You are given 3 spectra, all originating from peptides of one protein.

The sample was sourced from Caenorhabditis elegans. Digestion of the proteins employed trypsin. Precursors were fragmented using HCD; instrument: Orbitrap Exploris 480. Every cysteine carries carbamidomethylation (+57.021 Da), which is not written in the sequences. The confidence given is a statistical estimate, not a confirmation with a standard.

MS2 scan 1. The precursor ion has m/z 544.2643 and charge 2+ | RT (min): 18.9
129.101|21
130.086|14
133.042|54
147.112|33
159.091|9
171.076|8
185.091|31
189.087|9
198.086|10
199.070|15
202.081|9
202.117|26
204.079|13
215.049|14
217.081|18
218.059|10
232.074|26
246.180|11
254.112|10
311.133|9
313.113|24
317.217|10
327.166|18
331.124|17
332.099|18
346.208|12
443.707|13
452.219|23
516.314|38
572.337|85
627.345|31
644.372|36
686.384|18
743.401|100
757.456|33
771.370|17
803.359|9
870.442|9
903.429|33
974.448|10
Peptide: [Acetyl]-AACGNPSAAVK
ID confidence: 99%
Peak annotations: 147.11 y1; 246.18 y2; 317.22 y3; 572.34 y6; 686.38 y7; 743.40 y8; 903.43 y9; 452.22 y9++; 185.09 b2; 129.10 y1-H2O; 130.09 y1-NH3; 443.71 y9-NH3++; 204.08 internal AC-CO; 218.06 internal CG; 232.07 internal AC; 327.17 internal PSAA; 332.10 internal CGN; 133.04 imm. C(cam)

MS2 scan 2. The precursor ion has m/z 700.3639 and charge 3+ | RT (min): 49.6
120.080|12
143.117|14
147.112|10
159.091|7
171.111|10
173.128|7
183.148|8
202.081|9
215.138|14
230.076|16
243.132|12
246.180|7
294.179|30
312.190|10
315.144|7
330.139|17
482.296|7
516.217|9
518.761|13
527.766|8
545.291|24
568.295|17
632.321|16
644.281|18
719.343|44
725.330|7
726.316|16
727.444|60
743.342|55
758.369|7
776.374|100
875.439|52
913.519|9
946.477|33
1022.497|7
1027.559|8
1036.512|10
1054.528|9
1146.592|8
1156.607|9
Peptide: NSQWQVPITVAVGSSPSDVK
ID confidence: 99%
Peak annotations: 147.11 y1; 246.18 y2; 545.29 y5; 632.32 y6; 776.37 y8; 875.44 y9; 946.48 y10; 1146.59 y12; 202.08 b2; 330.14 b3; 516.22 b4; 644.28 b5; 743.34 b6; 1054.53 b9; 758.37 y8-H2O; 725.33 b6-H2O; 726.32 b6-NH3; 1036.51 b9-H2O; 143.12 internal VA-CO; 171.11 internal VA; 215.14 internal IT; 294.18 internal PIT-H2O; 312.19 internal PIT; 315.14 internal QW; 482.30 internal PITVA; 159.09 imm. W

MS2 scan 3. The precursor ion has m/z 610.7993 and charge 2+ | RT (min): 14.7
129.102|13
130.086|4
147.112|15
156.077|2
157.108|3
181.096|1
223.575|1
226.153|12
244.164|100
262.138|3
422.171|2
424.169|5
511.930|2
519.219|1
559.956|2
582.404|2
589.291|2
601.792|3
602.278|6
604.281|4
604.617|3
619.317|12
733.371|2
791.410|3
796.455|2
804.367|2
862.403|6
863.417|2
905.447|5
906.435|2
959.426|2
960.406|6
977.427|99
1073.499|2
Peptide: RFISDGGEDPK
ID confidence: 99%
Peak annotations: 147.11 y1; 244.16 y2; 602.28 y6; 619.32 b5; 862.40 b8; 977.43 b9; 129.10 y1-H2O; 130.09 y1-NH3; 226.15 y2-H2O; 959.43 b9-H2O; 960.41 b9-NH3; 601.79 precursor-H2O++

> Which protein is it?
Puromycin-sensitive aminopeptidase (pam-1, Q4TT88).

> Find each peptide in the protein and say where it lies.
AACGNPSAAVK (66-76), RFISDGGEDPK (550-560), NSQWQVPITVAVGSSPSDVK (561-580).

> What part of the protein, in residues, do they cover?
42 of 948 residues; coverage 4%.